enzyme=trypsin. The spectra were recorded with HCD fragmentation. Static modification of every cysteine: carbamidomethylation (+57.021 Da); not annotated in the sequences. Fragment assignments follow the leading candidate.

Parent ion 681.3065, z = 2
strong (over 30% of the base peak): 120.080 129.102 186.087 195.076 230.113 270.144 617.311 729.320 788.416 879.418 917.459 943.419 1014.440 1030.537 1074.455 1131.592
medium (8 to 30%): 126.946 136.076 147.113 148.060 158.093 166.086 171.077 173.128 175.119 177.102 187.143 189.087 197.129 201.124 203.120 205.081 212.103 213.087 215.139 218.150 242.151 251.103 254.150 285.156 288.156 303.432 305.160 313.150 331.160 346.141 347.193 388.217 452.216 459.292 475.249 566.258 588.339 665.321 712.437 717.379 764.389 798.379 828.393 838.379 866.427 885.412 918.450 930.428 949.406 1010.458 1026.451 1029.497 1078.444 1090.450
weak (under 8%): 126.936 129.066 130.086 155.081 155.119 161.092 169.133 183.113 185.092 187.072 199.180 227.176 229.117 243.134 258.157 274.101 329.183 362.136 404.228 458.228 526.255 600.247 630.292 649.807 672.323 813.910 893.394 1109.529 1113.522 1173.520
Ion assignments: 943.419: y8, 729.320: y6, 270.144: b3-H2O, 129.102: y1-H2O, 1074.455: y9, 879.418: y8-CH4SO, 665.321: y6-CH4SO, 147.113: y1, 189.087: b2, 136.076: immonium Y, 218.150: y2, 828.393: y7, 764.389: y7-CH4SO, 1010.458: y9-CH4SO, 171.077: b2-H2O, 201.124: y2-NH3, 388.217: y4-CH4SO, 566.258: y5, 346.141: internal VMD, 452.216: y4, 288.156: b3, 161.092: a2, 1173.520: y10, 1109.529: y10-CH4SO, 130.086: y1-NH3
Candidates, best first:
1. STVMDVYNSM(ox)AK | firm, 99%
Error: -1.4 ppm
Share of listed intensity explained: 34%
Backbone bonds with an ion: 9 of 11
Precursor neutral mass: 1360.598 Da
Residues the ladder does not order: S1-T2, S9-M10
Another precursor seems to contribute: NAVESYVYDM(ox)R (2+, m/z 681.80): 175.119: y1, 186.087: b2, 285.156: b3, 600.247: y4, 949.406: y7, 1078.444: y8